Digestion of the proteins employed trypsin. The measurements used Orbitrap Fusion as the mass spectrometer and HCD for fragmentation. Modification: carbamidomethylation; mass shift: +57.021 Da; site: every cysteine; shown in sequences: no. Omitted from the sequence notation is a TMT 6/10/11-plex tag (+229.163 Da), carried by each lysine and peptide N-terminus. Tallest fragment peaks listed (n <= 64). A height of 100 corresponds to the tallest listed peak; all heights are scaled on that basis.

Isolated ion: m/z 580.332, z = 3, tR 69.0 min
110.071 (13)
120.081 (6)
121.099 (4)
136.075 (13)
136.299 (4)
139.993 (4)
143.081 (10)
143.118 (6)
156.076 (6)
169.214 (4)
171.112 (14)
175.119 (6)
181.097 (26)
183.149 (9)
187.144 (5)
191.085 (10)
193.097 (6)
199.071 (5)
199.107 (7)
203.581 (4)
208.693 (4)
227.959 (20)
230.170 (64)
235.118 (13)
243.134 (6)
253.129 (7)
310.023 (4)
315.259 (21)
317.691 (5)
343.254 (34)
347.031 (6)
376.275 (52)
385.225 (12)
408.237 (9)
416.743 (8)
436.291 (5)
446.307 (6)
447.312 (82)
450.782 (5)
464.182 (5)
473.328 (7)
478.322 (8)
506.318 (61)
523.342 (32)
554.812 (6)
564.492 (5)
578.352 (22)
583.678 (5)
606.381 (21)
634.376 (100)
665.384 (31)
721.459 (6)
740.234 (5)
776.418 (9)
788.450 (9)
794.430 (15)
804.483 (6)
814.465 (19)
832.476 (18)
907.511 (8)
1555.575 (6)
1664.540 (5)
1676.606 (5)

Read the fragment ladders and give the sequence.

Charge 3+ and m/z 580.332 put the neutral mass of the precursor at 1737.974 Da.

y-ion series, C-terminus onward, starting at 19.018 (water plus a proton):
y1 376.275: +357.257 = K(+229.16)
y2 447.312: +71.037 = A
y3 578.352: +131.040 = M
y4 665.384: +87.032 = S
y5 794.430: +129.046 = E
y6 907.511: +113.081 = L/I
Beyond the last y ion, up to the whole peptide (MH+): 831.47 = a stretch that the mass alone does not identify

Here is the b series, read from the N-terminus and starting from a proton (1.007):
b1 343.254: +342.247 = L/I with the terminal +229.16
b2 506.318: +163.064 = Y
b3 634.376: +128.058 = Q
b5 832.476: +198.100 = tentatively P + T, order unknown

Result: LYQ[198.100 Da]LESMAK, incomplete where a mass is shown. L is written for L/I.

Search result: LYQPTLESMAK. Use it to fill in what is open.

198.100 = PT (calculated 198.100)
Calculated mass 1737.974 Da; observed 1737.974 Da.

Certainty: very strong, 99%
Marked peaks:
y1: 376.28
y2: 447.31
y3: 578.35
y4: 665.38
y5: 794.43
y6: 907.51
b1: 343.25
b2: 506.32
b3: 634.38
b5: 832.48
y5-H2O: 776.42
b5-H2O: 814.47
a1: 315.26
a2: 478.32
a3: 606.38
a5: 804.48
internal PT-CO: 171.11
internal PT-H2O: 181.10
internal PT: 199.11
internal LE: 243.13
imm(Y): 136.08
cleaved tag: 230.17